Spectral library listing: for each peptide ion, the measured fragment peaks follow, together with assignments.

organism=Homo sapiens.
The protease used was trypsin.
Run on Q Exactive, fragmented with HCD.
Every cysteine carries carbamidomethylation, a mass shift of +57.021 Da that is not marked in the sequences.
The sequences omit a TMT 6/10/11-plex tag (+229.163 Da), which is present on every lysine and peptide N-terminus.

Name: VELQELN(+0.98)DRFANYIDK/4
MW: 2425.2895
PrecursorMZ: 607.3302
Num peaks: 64
120.081 2 Imm-F
136.076 39 Imm-Y
155.242 1
180.025 1
188.161 2
204.260 1
212.797 2
230.170 27 intact tag
232.536 2
235.407 2
239.095 2
241.082 3
248.182 2
255.109 2
258.109 2 int QE
297.590 2
301.244 8 a1
302.217 2
327.830 2
329.239 14 b1
370.136 3
375.273 2
376.276 54 y1
430.064 2
430.288 8 a2
458.282 61 b2
490.299 4
491.303 100 y2
517.204 3
524.778 2
535.546 2
543.372 5 a3
559.313 2
571.366 36 b3
576.290 3
588.393 12
604.283 18
604.386 16 y3
621.526 2
664.355 3 b9(2+)
685.867 13 y9(2+)
699.426 24 b4
719.313 4
734.869 3 y10-17(2+)
739.355 15
743.378 15 y10(2+)
767.450 3 y4
773.407 8 b11(2+)
799.925 10 y11(2+)
800.480 4
808.418 4
816.436 8
821.928 3
828.468 34 b5
830.431 41 b12(2+)
837.357 8
889.956 3
897.966 18
898.466 23
912.464 7
924.204 3
941.548 4 b6
1056.578 15 b7
1454.949 3
Conf.: 99%